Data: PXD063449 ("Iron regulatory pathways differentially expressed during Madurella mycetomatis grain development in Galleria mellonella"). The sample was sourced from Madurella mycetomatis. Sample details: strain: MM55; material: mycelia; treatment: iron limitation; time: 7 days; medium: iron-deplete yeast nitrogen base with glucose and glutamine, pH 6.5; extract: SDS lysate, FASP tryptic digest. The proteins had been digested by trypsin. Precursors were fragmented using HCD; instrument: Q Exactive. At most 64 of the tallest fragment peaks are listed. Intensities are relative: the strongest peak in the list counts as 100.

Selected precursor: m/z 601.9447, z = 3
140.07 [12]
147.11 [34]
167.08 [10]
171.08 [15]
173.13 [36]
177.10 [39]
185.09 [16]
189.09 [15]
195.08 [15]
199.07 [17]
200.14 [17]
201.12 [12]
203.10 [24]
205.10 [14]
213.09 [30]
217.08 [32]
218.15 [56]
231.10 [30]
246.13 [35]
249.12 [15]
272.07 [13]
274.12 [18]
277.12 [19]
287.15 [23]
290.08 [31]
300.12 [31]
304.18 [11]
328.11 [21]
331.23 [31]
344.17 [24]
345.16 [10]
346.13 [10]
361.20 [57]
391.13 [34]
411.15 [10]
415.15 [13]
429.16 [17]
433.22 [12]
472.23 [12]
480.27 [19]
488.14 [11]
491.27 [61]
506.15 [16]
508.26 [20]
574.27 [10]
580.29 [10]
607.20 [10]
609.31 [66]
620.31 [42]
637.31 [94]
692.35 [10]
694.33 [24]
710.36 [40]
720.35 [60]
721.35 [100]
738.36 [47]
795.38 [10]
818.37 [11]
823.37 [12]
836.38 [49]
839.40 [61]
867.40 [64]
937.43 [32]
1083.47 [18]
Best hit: GFRFETETDTEC[Carbamidomethyl]IAK
Probability correct: 0.99
PTMs: carbamidomethylation on C12
Formula: C77H118N20O28S
Mass error: -1.2 ppm
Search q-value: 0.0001
Taxon: Madurella mycetomatis
Precursor neutral mass: 1802.812 Da
Order taken from the database: G1-F2
Peak annotations: y1+ at 147.11 | a2+ at 177.10 | TD-CO internal at 189.09 | TD-H2O internal at 199.07 | y2-H2O+ at 200.14 | y2-NH3+ at 201.12 | ET-CO internal at 203.10 | b2+ at 205.10 | ET-H2O internal at 213.09 | TD internal at 217.08 | y2+ at 218.15 | ET internal at 231.10 | b4-NH3++ at 246.13 | FE-CO internal at 249.12 | EC[Carbamidomethyl]-H2O internal at 272.07 | C[Carbamidomethyl]I internal at 274.12 | FE internal at 277.12 | EC[Carbamidomethyl] internal at 290.08 | FR internal at 304.18 | ETD-H2O internal at 328.11 | y3+ at 331.23 | b3-NH3+ at 344.17 | C[Carbamidomethyl]IA internal at 345.16 | ETD internal at 346.13 | b3+ at 361.20 | TEC[Carbamidomethyl] internal at 391.13 | RFE internal at 433.22 | a4+ at 480.27 | y4+ at 491.27 | DTEC[Carbamidomethyl] internal at 506.15 | b4+ at 508.26 | FRFE internal at 580.29 | a5+ at 609.31 | y5+ at 620.31 | b5+ at 637.31 | a6+ at 710.36 | b6-H2O+ at 720.35 | y6+ at 721.35 | b6+ at 738.36 | y7-H2O+ at 818.37 | y7+ at 836.38 | a7+ at 839.40 | b7+ at 867.40 | y8+ at 937.43 | b9+ at 1083.47